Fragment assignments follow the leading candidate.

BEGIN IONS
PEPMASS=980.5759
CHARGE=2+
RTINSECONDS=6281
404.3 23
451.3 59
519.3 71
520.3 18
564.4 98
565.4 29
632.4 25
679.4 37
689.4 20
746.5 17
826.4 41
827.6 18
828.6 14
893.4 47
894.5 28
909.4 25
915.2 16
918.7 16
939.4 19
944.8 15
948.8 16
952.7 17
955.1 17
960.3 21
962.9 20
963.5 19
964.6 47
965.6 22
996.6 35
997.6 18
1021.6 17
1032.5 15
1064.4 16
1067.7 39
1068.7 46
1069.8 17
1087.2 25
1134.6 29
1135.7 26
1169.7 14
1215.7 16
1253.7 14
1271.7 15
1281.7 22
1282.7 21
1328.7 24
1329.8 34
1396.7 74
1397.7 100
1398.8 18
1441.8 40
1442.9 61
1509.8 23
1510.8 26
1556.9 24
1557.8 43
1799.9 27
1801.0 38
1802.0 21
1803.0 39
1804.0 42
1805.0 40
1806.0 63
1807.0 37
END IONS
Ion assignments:
451.3 y1
564.4 y2
679.4 y3
826.4 y4
939.4 y5
996.6 y6
1067.7 y7
1271.7 y9
1328.7 y10
1441.8 y11
1556.9 y12
404.3 b1
519.3 b2
632.4 b3
689.4 b4
746.5 b5
893.4 b6
964.6 b7
1021.6 b8
1134.6 b9
1281.7 b10
1396.7 b11
1509.8 b12
1253.7 y9-H2O or a10
520.3 b2 M+1
565.4 y2 M+1
827.6 y4 M+1
894.5 b6 M+1
965.6 b7 M+1
997.6 y6 M+1
1282.7 b10 M+1
1510.8 b12 M+1
Shortlist:
#1 [TMTpro]-VDLGGFAGLFDLK[TMTpro]: firm
Modified residues: a TMTpro tag on the N-terminus and a TMTpro tag on K13
Theoretical neutral mass: 1959.1326 Da
Precursor neutral mass: 1959.137 Da

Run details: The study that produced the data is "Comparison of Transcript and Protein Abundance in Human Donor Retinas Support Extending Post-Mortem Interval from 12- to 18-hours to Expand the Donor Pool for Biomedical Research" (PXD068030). Taxonomy: Homo sapiens. The sample: material: retina (macular punch inferior to fovea); mixed in multiplex: post-mortem interval 12 h and 18 h, 7 donors; fraction: high pH fraction 35% acetonitrile. Enzymatic digestion was performed using trypsin. Spectra were acquired by CID fragmentation; the instrument was Orbitrap Eclipse. The fragment scans are low resolution (about ±0.5 m/z).